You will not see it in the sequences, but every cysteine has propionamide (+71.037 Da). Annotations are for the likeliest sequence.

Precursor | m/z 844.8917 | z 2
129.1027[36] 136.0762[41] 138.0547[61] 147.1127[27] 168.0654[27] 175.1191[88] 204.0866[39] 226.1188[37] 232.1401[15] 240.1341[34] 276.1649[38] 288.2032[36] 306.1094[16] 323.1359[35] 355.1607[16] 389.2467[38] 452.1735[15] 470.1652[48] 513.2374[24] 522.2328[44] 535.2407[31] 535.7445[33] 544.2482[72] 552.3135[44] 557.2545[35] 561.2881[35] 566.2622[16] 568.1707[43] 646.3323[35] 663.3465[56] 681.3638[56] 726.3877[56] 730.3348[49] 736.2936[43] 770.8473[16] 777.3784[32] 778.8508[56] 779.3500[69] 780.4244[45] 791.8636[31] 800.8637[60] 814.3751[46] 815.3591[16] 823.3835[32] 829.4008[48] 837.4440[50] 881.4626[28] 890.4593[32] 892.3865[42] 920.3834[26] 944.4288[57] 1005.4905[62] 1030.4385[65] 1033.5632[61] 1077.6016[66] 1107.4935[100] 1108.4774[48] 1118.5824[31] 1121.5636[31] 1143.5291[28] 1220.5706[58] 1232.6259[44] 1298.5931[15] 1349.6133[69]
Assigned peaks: 175.1191: y1, 730.3348: y5, 829.4008: y6, 944.4288: y7, 1107.4935: y8, 1220.5706: y9, 1349.6133: y10, 779.3500: y12-NH3^2, 323.1359: b3-NH3, 452.1735: b4-NH3, 355.1607: int. PQE, 136.0762: imm Y
Suggested sequence: NPQELYDVYCFAR (99%)
PTMs: only the fixed ones | Formula: C76H109N19O23S | Precursor mass error: +1.4 ppm | Share of listed intensity explained: 24%

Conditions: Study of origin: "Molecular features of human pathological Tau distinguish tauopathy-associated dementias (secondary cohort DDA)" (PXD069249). The sample under study is from Homo sapiens. Brain homogenised, sarkosyl-insoluble fraction isolated, FASP digestion with trypsin, C18 desalting; nanoLC (120 min gradient, C18) on Q Exactive, label-free DDA with HCD. Conditions of this sample: material: brain tissue, Brodmann area 39; extract: sarkosyl-insoluble fraction; clinical group: progressive supranuclear palsy. For digestion, trypsin was used. Spectra from Q Exactive HF, fragmentation method HCD.